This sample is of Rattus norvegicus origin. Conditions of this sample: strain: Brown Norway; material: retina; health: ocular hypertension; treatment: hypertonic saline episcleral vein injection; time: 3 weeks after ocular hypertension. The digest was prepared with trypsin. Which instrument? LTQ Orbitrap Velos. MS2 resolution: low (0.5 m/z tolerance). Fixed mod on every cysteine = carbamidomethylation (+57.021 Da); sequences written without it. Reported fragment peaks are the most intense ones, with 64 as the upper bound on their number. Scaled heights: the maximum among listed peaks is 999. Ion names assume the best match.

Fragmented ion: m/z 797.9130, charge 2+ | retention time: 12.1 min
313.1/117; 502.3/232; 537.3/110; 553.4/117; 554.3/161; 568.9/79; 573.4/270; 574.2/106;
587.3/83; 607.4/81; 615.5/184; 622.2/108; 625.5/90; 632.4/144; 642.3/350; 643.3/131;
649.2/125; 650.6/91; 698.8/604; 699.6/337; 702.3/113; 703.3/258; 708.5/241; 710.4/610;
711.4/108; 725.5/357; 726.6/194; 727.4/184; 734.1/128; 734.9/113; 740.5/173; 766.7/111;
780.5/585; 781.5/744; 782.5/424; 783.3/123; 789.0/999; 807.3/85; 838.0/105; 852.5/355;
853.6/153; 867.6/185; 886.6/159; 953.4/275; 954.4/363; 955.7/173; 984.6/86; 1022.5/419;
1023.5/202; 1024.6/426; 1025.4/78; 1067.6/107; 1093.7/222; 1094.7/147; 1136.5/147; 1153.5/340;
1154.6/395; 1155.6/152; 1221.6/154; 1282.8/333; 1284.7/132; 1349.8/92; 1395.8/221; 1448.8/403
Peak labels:
y4 502.3
y5 +A 573.4
y6 +H 710.4
y7 +A 781.5
y8 +A 852.5
y9 +T 953.4
y10 +A 1024.6
y11 +E 1153.5
y12 +E 1282.8
y13 +L 1395.8
y13++ 698.8
b3 +AQL 313.1
b6 +EEA 642.3
b10 1022.5
b11 +A 1093.7
b12 +Q 1221.6
b13 +Q 1349.8
b14 +V 1448.8
b5-H2O 553.4
b5-NH3 554.3
b6-NH3 625.5
prec-H2O++ 789.0
b6 isotope 643.3
y6 isotope 711.4
y7 isotope 782.5
y8 isotope 853.6
b10 isotope 1023.5
y10 isotope 1025.4
b11 isotope 1094.7
Suggested sequence: AQLEEATAAHAQQVK [very strong, 99%]
Theoretical neutral mass: 1593.8111 Da; Error: +0.2 ppm; Share of listed intensity explained: 59%; Residues the ladder does not order: A1-Q2